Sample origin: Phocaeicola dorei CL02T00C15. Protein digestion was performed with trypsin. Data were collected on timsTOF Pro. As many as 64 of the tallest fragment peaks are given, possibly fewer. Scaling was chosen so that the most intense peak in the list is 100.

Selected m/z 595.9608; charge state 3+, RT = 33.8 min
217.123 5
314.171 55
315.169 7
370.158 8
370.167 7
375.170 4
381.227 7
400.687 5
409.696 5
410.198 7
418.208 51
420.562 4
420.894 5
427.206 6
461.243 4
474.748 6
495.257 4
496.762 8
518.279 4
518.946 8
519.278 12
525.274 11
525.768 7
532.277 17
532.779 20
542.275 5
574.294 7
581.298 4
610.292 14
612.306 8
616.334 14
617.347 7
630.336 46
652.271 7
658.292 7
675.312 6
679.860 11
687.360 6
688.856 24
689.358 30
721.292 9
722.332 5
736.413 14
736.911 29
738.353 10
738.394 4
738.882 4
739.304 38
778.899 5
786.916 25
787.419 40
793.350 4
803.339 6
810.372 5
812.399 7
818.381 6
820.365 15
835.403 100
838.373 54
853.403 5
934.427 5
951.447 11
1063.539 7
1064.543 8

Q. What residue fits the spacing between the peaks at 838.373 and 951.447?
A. The residue mass of leucine or isoleucine (L/I) is 113.084, which matches the gap of 113.074.

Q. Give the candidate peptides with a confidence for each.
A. YPNYNSVIPQDNPHK
Posterior probability: 98%
Other possibilities: none close

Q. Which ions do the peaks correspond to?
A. 381.227 is y3, 610.292 is y5, 738.353 is y6, 835.403 is y7, 418.208 is y7++, 474.748 is y8++, 375.170 is b3, 652.271 is b5, 739.304 is b6, 838.373 is b7, 951.447 is b8, 820.365 is b14++, 818.381 is y7-NH3, 409.696 is y7-NH3++, 721.292 is b6-H2O, 934.427 is b8-NH3, 810.372 is a7, 675.312 is internal-PNYNSV

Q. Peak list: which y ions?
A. y3, y5, y6, y7 and y8.

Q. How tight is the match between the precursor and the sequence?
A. The mass error is +6.9 ppm, as the calculated m/z is 595.9567.